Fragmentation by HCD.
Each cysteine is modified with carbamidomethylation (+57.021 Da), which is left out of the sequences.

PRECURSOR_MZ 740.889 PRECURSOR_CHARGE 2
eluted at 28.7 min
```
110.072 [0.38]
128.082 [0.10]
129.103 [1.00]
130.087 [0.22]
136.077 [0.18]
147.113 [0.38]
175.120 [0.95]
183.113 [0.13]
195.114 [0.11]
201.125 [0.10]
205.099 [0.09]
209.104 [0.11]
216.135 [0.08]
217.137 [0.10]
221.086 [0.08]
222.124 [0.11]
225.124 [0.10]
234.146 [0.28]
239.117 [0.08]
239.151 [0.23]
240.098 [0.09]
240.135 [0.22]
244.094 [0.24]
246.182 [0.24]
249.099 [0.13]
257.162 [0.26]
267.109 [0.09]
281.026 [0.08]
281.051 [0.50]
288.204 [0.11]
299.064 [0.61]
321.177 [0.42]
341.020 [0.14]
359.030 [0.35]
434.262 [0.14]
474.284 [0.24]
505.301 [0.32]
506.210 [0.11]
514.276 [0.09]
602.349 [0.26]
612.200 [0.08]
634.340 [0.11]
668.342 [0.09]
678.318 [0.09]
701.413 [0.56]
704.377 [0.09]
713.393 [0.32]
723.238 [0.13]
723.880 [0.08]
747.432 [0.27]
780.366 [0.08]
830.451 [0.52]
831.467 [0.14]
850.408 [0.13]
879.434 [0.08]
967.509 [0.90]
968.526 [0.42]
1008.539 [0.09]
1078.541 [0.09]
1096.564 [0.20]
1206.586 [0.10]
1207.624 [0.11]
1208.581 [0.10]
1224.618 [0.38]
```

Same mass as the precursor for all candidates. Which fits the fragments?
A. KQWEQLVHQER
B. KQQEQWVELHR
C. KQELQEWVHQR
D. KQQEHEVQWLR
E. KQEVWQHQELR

D = KQQEHEVQWLR. The b and y ions that match come to 4 for A, 5 for B, 3 for C, 12 for D and 4 for E.

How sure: confident, 99%
Matched peaks:
immonium H	110.072
y1	175.120
b2-H2O	239.151
b2-NH3	240.135
b2	257.162
y2	288.204
y3	474.284
y4	602.349
y5	701.413
b6	780.366
y6	830.451
b7	879.434
y7	967.509
y8-H2O	1078.541
y8	1096.564
y9	1224.618